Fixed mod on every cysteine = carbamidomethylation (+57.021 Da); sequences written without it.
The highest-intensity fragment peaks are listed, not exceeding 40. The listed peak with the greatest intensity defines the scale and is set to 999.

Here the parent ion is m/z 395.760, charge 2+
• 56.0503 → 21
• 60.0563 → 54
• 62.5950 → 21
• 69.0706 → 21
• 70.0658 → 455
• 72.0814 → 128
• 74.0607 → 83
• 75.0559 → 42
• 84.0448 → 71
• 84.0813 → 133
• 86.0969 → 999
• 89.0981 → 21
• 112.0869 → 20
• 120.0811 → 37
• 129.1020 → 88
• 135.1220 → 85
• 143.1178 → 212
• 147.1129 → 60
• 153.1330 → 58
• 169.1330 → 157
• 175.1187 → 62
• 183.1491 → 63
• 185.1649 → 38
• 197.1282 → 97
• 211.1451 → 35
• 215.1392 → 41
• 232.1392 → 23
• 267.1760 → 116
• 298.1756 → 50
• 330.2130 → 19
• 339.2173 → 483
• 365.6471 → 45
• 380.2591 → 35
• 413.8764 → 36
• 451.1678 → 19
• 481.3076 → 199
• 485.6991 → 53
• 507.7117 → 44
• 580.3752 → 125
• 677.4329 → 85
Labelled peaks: 153.1330 y1, 267.1760 y2, 380.2591 y3, 481.3076 y4, 580.3752 y5, 677.4329 y6, 339.2173 y6^2, 211.1451 b2, 135.1220 y1-H2O, 330.2130 y6-H2O^2, 183.1491 a2, 169.1330 int PV-CO, 197.1282 int PV, 215.1392 int TI, 298.1756 int PVT, 70.0658 imm. P, 72.0814 imm. V, 74.0607 imm. T, 86.0969 imm. L/I
Call: LPVTINK(+6.02) (prob. 99%)
Molecular formula: C30[13C]6H65N9O10
Share of listed intensity explained: 75%
Taxon: Mus musculus
Order taken from the database: none

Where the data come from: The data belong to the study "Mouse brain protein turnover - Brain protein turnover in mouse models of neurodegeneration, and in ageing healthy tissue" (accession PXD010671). Sample source (organism): Mus musculus. Protease: trypsin. Mass spectrometer: Q Exactive. Fragmentation method: HCD.